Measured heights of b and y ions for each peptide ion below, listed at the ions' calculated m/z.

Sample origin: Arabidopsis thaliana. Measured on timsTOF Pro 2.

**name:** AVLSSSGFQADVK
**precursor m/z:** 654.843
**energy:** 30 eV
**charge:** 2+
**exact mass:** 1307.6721
#mz,Rel. Int.,label
1162.574,0.188,b12+
1138.574,1.000,y11+
1025.490,0.438,y10+
938.458,0.484,y9+
851.426,0.688,y8+
764.394,0.695,y7+
560.304,0.711,y5+
545.293,0.508,b6+
432.245,0.875,y4+
284.197,0.172,b3+
END

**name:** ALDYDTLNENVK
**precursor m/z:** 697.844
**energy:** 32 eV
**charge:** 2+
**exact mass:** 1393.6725
#mz,Rel. Int.,label
1210.559,0.773,y10+
1095.532,0.480,y9+
1035.463,0.626,b9+
932.468,1.000,y8+
817.441,0.813,y7+
716.394,0.507,y6+
679.293,0.560,b6+
603.310,0.700,y5+
578.246,0.467,b5+
489.267,0.560,y4+
463.219,0.680,b4+
360.224,0.560,y3+
300.155,0.667,b3+
END

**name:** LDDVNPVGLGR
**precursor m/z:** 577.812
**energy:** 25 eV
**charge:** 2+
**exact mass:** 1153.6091
#mz,Rel. Int.,label
1041.532,0.490,y10+
926.505,0.910,y9+
923.483,0.286,b9+
811.478,0.424,y8+
712.410,0.771,y7+
598.367,1.000,y6+
557.257,0.505,b5+
501.314,0.324,y5+
443.214,0.405,b4+
402.246,0.481,y4+
344.145,0.457,b3+
232.140,0.500,y2+
229.118,0.333,b2+
END